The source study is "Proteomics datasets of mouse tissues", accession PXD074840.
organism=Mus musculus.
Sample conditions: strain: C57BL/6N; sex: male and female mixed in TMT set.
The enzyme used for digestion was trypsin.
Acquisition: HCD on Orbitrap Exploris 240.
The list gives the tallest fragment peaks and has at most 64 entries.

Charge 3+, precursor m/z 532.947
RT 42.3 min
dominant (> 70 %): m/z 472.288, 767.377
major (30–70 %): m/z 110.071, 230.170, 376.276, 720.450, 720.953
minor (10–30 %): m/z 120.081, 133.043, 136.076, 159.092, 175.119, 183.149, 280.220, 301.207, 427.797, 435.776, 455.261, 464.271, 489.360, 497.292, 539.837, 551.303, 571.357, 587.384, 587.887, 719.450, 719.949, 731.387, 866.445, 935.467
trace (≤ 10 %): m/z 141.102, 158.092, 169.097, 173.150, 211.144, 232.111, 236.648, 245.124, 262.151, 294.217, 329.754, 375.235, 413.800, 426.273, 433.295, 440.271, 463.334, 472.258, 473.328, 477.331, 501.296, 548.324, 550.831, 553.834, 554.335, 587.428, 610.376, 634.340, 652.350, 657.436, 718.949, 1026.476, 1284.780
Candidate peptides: {"(+229.16)-AYSTDVC(+57.02)VPISR": "99%"}
Matched intensity: 48%
Bonds covered: 11 of 11
Source protein: Probable D-lactate dehydrogenase, mitochondrial (Ldhd, Q7TNG8)
Precursor neutral mass: 1595.819 Da
Assignments: 133.043 -> imm. C(cam); 136.076 -> imm. Y; 158.092 -> y1-NH3; 175.119 -> y1; 230.170 -> intact tag; 236.648 -> y4 2+; 245.124 -> y2-NH3; 262.151 -> y2; 301.207 -> b1; 375.235 -> y3; 455.261 -> y4-NH3; 464.271 -> b2; 472.288 -> y4; 551.303 -> b3; 554.335 -> y5-NH3; 571.357 -> y5; 634.340 -> b4-H2O; 652.350 -> b4; 731.387 -> y6; 767.377 -> b5; 866.445 -> b6; 1026.476 -> b7